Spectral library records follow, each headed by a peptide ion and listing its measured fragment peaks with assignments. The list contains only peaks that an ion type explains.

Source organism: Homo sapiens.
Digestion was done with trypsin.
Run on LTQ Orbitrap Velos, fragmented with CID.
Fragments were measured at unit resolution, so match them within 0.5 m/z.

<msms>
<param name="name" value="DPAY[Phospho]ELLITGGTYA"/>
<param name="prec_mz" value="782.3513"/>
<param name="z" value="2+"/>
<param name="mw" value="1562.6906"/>
<peak_mz>468.4 527.2 551.3 569.2 570.3 664.3 682.4 683.4 795.5 882.3 883.5 995.4 996.4 1037.6 1096.6 1097.6 1311.6</peak_mz>
<rel>53 92 89 851 207 90 390 168 46 438 170 999 538 80 107 83 88</rel>
<annotation>"y_5" "b_4" "y_6-H2O" "y_6" "y_6 isotope" "y_7-H2O" "y_7" "y_7 isotope" "y_8" "b_7" "b_7 isotope" "b_8" "b_8 isotope" "y_10" "b_9" "b_9 isotope" "b_12"</annotation>
</msms>
Confidence in the match: secure

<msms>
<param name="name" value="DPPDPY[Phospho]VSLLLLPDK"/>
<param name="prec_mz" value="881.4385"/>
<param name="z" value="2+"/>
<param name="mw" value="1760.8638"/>
<peak_mz>359.2 425.3 472.3 473.3 585.5 669.6 698.5 775.7 811.5 824.3 836.3 846.3 847.3 898.7 1177.6 1290.7 1291.7 1337.8 1338.9 1403.8 1404.8 1549.8 1550.9</peak_mz>
<rel>254 268 236 53 120 999 84 746 62 934 55 196 124 96 79 124 81 903 418 223 104 106 93</rel>
<annotation>"y_3" "b_4" "y_4" "y_4 isotope" "y_5" "y_11(2+)" "y_6" "y_13(2+)" "y_7" "y_14(2+)" "a_7" "b_7-H2O" "b_7-H2O isotope" "y_8" "b_10" "b_11" "b_11 isotope" "y_11" "y_11 isotope" "b_12" "b_12 isotope" "y_13" "y_13 isotope"</annotation>
</msms>
Confidence in the match: secure